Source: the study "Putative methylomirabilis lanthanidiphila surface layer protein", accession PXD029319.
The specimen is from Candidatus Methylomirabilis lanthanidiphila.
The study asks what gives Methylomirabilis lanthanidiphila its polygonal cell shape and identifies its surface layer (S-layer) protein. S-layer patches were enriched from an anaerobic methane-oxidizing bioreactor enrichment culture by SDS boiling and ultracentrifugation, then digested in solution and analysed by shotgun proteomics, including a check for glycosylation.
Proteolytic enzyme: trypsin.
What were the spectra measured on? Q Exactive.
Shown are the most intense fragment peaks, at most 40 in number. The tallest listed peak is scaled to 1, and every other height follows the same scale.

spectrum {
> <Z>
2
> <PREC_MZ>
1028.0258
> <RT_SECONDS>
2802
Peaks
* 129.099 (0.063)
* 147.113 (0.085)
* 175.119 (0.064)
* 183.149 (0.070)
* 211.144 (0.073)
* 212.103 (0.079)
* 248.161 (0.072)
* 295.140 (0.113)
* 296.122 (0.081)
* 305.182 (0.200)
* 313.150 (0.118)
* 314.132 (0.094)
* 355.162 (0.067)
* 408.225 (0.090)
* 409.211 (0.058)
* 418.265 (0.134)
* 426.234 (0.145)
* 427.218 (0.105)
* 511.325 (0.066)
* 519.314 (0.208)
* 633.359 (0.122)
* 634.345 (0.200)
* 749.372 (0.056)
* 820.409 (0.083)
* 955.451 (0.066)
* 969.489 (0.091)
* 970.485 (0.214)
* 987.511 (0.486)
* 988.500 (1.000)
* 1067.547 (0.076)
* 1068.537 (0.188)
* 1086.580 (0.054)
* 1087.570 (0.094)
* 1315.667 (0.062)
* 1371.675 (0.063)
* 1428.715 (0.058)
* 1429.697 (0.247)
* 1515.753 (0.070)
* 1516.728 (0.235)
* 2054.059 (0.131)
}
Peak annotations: y1 = 147.113 | y2 = 248.161 | y3 = 305.182 | y4 = 418.265 | y5 = 519.314 | y6 = 634.345 | y7 = 749.372 | y8 = 820.409 | y10 = 988.500 | y11 = 1087.570 | y14 = 1315.667 | y16 = 1429.697 | y17 = 1516.728 | b2 = 211.144 | b4 = 426.234 | b12 = 1067.547 | y10-H2O = 970.485 | b4-H2O = 408.225 | b4-NH3 = 409.211 | a2 = 183.149 | internal PN = 212.103 | internal PNT-H2O = 295.140 | internal PNT = 313.150 | internal PAAD = 355.162
Potential peptides: {"LPNTLSGGGGNVPAADN(deam)TLGTK": "high"}
Calculated monoisotopic mass: 2054.0280 Da
Matched intensity: 68%
Backbone bonds with an ion: 15 of 21
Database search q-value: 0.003
From protein: IPTL-CTERM protein sorting domain-containing protein (MELA_00855, A0A564ZIL9)
Position in protein: 150-171
Organism: Candidatus Methylomirabilis
Observed mass: 2054.037 Da
Order taken from the database: L1-P2, N3-T4, G9-N11, P13-A14